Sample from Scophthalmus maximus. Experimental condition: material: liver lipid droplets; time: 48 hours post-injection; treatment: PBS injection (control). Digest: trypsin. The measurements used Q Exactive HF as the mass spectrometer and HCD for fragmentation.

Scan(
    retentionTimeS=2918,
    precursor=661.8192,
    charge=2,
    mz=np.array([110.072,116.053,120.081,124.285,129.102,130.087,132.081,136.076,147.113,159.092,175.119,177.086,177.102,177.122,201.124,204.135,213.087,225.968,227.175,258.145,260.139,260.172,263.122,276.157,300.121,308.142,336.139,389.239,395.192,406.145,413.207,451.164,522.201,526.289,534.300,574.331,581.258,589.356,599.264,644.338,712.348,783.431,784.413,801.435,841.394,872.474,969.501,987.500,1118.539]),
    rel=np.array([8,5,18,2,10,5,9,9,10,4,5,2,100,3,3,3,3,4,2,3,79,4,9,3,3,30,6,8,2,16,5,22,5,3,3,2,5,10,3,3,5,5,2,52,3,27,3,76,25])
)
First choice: [Carbamidomethyl]-FMDAPDSLIEK (fairly confident, 85%)
Modifications: carbamidomethylation on the N-terminus
Chemical formula: C58H91N13O20S
Calculated mass: 1321.6224 Da
Precursor mass error: +1.1 ppm
Explained intensity: 70%
Cleavages seen: 8 of 10
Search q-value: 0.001
Observed mass: 1321.624 Da
Order taken from the database: P5-D6, S7-L8
Assigned peaks: 120.081 [Imm-F] | 129.102 [y1-H2O] | 130.087 [y1-NH3] | 147.113 [y1] | 177.102 [a1] | 201.124 [int SL] | 213.087 [int PD] | 227.175 [int LI] | 258.145 [y2-H2O] | 276.157 [y2] | 300.121 [int PDS] | 308.142 [a2] | 336.139 [b2] | 389.239 [y3] | 413.207 [int PDSL] | 451.164 [b3] | 522.201 [b4] | 526.289 [int PDSLI] | 589.356 [y5] | 783.431 [y7-H2O] | 784.413 [y7-NH3] | 801.435 [y7] | 872.474 [y8] | 987.500 [y9] | 1118.539 [y10]